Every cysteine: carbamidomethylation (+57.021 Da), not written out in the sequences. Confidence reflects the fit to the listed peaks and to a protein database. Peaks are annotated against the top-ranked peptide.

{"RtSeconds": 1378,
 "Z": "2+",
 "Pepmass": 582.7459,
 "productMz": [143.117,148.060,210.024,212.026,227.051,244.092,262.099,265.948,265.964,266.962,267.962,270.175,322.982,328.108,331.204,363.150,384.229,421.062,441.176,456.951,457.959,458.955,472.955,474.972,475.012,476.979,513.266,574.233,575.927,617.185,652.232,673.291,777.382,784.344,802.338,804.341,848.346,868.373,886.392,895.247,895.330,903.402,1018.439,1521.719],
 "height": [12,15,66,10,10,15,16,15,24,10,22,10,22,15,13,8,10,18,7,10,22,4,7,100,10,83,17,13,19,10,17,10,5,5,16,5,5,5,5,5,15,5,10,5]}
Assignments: 143.117 -> a2; 148.060 -> y1; 244.092 -> y2-H2O; 262.099 -> y2; 363.150 -> y3; 384.229 -> b4; 513.266 -> b5; 574.233 -> precursor-NH3++; 652.232 -> y5; 673.291 -> b6; 784.344 -> b7-H2O; 802.338 -> b7; 903.402 -> b8
Candidates, best first:
1. GLVNECETNE | firm
Mods: only the fixed ones; Formula: C45H73N13O21S; Mass error: +0.7 ppm; Share of listed intensity explained: 22%; Backbone bonds with an ion: 6 of 9; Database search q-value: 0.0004; Precursor neutral mass: 1163.477 Da

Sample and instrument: Proteins were proteolysed with trypsin.